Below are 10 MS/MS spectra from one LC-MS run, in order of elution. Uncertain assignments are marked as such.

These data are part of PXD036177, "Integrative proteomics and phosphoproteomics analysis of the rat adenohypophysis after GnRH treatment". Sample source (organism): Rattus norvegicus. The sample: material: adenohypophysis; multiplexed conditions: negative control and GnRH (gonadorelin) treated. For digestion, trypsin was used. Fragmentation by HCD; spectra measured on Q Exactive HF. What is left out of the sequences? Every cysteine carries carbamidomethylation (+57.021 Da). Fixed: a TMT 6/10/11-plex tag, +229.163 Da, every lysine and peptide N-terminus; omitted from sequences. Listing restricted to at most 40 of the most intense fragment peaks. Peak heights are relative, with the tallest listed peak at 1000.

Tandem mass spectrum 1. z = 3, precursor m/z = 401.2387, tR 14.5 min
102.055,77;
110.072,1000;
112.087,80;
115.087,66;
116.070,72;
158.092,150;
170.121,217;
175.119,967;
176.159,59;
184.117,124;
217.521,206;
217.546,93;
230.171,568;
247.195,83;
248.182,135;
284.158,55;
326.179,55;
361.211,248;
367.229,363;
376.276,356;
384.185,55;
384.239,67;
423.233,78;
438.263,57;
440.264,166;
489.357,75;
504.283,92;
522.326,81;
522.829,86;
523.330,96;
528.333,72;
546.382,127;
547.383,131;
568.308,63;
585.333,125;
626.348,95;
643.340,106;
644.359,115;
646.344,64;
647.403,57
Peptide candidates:
- HHIPVVDR, 35%
Identified fragments: Imm-H (110.072), Imm-R-NH3 (112.087), y1-NH3 (158.092), y1 (175.119), b1^2 (184.117), tag ion (230.171), b1 (367.229), b2 (504.283), y5-NH3 (568.308), y5 (585.333)

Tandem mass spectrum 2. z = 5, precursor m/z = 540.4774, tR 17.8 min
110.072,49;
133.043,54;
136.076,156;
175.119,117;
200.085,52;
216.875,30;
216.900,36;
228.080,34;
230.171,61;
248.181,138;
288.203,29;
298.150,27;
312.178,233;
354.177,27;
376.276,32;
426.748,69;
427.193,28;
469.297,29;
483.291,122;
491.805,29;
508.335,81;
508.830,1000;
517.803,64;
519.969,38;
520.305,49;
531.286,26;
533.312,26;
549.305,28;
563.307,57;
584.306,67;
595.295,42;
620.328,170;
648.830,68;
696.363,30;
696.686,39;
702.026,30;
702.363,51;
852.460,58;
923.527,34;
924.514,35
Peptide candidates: no peptide assigned

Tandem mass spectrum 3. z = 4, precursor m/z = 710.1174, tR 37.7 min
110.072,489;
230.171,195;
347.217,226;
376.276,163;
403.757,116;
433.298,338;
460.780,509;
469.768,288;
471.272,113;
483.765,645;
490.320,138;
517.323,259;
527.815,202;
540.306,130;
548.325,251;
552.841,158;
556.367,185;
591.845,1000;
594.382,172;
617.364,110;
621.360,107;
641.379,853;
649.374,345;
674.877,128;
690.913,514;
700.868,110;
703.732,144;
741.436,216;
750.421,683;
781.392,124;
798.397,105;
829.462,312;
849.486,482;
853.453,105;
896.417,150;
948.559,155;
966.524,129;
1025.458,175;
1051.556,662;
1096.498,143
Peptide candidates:
- VWDLNMEGRPVETHQVHEYLR, 60%
- QTDSHVFETESLSAQGQSSGRK, 15%
More than one sequence is compatible with the scan.
Identified fragments under the best match: Imm-H (110.072), tag ion (230.171)
Probably mixed in: RPNSGSLIQVVTTDGK (3+), giving y1 (376.276), y2 (433.298), y3 (548.325), y4 (649.374), y5 (750.421), y6 (849.486), y7 (948.559)

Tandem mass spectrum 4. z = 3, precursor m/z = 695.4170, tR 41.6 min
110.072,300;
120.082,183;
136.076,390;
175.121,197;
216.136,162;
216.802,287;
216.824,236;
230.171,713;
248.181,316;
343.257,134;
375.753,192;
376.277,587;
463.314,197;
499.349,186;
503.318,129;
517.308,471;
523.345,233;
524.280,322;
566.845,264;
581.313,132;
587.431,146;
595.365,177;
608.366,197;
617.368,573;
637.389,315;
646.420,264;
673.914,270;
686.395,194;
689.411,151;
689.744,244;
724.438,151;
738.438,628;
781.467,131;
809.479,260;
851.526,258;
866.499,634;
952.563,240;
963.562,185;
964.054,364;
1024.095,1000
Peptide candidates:
- KYPGEVTLTNFK, 99%
Identified fragments: Imm-F (120.082), Imm-Y (136.076), tag ion (230.171), b2^2 (375.753), y1 (376.277), b5^2 (517.308), y2 (523.345), b6^2 (566.845), b1 (587.431), b7-H2O^2 (608.366), b7^2 (617.368), y3 (637.389), b8^2 (673.914), precursor-H2O^3 (689.411), precursor-NH3^3 (689.744), b9^2 (724.438), y4 (738.438), b10^2 (781.467), y5 (851.526), y6 (952.563)

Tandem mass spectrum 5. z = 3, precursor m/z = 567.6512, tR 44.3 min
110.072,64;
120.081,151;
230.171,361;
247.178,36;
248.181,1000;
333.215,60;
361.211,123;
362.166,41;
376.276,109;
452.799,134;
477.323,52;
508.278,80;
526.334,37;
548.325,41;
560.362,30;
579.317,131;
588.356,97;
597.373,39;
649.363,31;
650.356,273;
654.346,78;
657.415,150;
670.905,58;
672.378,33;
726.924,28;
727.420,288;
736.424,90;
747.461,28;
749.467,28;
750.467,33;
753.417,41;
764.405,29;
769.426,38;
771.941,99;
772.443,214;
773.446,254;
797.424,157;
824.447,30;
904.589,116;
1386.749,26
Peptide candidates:
- FYNVALDTGDK, 90%
Identified fragments: Imm-F (120.081), tag ion (230.171), y1 (376.276), y3 (548.325), y4 (649.363), b3 (654.346), b4 (753.417), y5 (764.405), b5 (824.447)

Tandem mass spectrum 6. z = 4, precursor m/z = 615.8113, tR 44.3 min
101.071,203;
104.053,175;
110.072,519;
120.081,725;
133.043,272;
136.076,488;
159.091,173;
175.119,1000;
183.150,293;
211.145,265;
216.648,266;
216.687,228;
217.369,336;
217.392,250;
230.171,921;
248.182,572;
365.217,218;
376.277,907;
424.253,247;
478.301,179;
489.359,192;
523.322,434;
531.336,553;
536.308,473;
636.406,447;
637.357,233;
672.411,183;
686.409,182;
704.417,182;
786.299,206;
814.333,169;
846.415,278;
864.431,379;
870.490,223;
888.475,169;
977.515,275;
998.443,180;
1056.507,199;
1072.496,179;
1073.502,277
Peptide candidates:
- FSPDSTLLATCSADQTCK, 90%
Identified fragments: Imm-Q (101.071), Imm-F (120.081), Imm-C(cam) (133.043), tag ion (230.171), y1 (376.277), y2 (536.308), y3 (637.357), b6-H2O (846.415), b6 (864.431), b7 (977.515)

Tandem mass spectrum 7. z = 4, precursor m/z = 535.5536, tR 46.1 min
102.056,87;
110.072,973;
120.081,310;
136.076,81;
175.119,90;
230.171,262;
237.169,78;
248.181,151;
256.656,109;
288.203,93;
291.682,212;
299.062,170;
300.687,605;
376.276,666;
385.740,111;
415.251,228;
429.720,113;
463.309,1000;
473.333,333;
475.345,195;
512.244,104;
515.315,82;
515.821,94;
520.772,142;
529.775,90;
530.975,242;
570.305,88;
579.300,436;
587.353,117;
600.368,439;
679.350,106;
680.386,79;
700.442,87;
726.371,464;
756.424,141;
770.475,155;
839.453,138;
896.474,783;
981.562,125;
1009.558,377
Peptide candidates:
- NAPPFLEDPNQLTPK, 90%
Identified fragments: Imm-E (102.056), Imm-F (120.081), tag ion (230.171), y2^2 (237.169), y1 (376.276), b2 (415.251), y2 (473.333), b5 (756.424)

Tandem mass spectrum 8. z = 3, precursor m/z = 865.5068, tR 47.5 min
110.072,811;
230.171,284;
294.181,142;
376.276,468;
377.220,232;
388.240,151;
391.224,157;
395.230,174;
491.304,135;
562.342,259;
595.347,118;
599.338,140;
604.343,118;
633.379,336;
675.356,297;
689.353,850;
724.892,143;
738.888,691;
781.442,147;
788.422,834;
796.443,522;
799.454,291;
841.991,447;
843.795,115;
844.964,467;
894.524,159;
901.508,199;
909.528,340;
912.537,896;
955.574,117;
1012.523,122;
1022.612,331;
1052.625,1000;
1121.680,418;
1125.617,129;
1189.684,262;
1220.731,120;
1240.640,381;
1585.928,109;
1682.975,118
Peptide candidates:
- SAPNISLPPVTVHPGQALQLGLR, 90%
Identified fragments: Imm-H (110.072), tag ion (230.171), int. PPV (294.181), b2 (388.240), int. SLPP (395.230), y11^2 (595.347), b4 (599.338), b6-H2O (781.442), b6 (799.454), y16^2 (841.991), b7-H2O (894.524), b7 (912.537), y9 (955.574), y10 (1052.625), y11 (1189.684), y15 (1585.928), y16 (1682.975)
Probably mixed in: LSGPNNEAIDHVVILYAADK (3+), giving y1 (376.276), y2 (491.304), y3 (562.342), y4 (633.379), y5 (796.443), y6 (909.528), b8 (1012.523), y7 (1022.612), y8 (1121.680), b9 (1125.617), b10 (1240.640)

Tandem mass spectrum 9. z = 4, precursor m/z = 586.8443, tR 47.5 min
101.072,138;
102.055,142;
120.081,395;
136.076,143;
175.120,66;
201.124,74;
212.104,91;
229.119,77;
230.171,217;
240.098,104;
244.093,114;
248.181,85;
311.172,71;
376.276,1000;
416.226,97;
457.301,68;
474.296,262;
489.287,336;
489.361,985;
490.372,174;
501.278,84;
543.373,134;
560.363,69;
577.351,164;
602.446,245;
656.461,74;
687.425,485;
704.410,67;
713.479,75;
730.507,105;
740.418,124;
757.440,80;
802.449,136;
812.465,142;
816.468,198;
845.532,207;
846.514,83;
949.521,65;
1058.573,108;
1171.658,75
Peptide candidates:
- STAVVEQGGIQTVDQLIK, 99%
Identified fragments: Imm-Q (101.072), Imm-E (102.055), int. TV (201.124), int. VE (229.119), tag ion (230.171), int. DQ (244.093), y1 (376.276), b3 (489.287), y2 (489.361), y3 (602.446), b5 (687.425), y4-NH3 (713.479), y4 (730.507), b6 (816.468), y5 (845.532), b9 (1058.573), b10 (1171.658)

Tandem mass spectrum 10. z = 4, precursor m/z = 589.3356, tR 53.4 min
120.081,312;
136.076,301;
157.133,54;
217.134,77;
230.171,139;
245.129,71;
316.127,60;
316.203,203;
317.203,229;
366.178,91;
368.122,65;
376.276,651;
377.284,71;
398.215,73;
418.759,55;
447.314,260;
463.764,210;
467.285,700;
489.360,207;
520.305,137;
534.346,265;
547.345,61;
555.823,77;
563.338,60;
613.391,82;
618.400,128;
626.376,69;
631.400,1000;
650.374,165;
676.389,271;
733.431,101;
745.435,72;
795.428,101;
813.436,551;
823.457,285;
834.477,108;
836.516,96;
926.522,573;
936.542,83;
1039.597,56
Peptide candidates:
- YVASYLLAALGGNSNPSAK, 99%
Identified fragments: Imm-Y (136.076), tag ion (230.171), int. NSN (316.127), y4^2 (316.203), y1 (376.276), y2 (447.314), y3 (534.346), b3 (563.338), y4-H2O (613.391), y4 (631.400), b4 (650.374), y5 (745.435), b5-H2O (795.428), b5 (813.436), b6 (926.522), b7 (1039.597)